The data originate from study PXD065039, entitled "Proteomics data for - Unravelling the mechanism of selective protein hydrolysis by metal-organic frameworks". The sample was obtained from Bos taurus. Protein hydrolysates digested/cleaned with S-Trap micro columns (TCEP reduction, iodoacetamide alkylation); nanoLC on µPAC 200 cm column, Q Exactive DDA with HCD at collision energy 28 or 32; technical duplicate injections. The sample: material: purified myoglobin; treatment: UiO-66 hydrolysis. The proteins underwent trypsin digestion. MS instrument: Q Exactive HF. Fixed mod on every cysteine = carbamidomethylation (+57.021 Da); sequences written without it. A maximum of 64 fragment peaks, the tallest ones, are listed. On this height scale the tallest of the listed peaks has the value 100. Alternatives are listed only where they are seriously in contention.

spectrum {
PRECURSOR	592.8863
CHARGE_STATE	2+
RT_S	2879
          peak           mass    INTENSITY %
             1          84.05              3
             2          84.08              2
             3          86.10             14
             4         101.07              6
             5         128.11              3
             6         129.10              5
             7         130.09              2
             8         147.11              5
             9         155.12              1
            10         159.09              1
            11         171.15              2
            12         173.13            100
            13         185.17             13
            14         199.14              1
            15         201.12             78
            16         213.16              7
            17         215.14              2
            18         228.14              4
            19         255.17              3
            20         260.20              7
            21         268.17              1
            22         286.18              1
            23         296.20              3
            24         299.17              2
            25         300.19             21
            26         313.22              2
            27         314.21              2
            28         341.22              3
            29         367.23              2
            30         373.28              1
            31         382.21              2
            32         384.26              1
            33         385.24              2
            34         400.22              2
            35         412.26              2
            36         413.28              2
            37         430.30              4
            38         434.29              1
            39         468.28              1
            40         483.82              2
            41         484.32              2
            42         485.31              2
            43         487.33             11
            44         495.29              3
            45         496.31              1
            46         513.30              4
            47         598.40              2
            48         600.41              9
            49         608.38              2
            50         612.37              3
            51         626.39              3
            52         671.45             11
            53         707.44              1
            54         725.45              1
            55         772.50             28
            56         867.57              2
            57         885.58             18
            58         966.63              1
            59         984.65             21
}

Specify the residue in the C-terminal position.
Lysine, i.e. K.

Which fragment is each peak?
147.11	y1
260.20	y2
373.28	y3
430.30	y4
487.33	y5
600.41	y6
671.45	y7
772.50	y8
885.58	y9
984.65	y10
201.12	b2
300.19	b3
413.28	b4
129.10	y1-H2O
130.09	y1-NH3
867.57	y9-H2O
434.29	y9-H2O²⁺
966.63	y10-H2O
483.82	y10-H2O²⁺
496.31	b5-H2O
173.13	a2
171.15	internal VV-CO
185.17	internal VL-CO
199.14	internal VV
213.16	internal VL
215.14	internal LT
228.14	internal LGG
268.17	internal LTA-H2O
286.18	internal LTA
296.20	internal VLT-H2O
299.17	internal ALGG
314.21	internal VLT
341.22	internal LGGI
84.08	immonium K-NH3
86.10	immonium L/I
484.32	y10-H2O²⁺ 13C

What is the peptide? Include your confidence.
TVVLTALGGILK [99%]

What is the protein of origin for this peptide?
Myoglobin (MB, P68082, Equus caballus), residues 67 to 78.

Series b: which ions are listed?
b2, b3 and b4.

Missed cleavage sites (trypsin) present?
Zero.

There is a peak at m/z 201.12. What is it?
It is b2 at m/z 201.12: the first 2 residues (TV), charge 1+.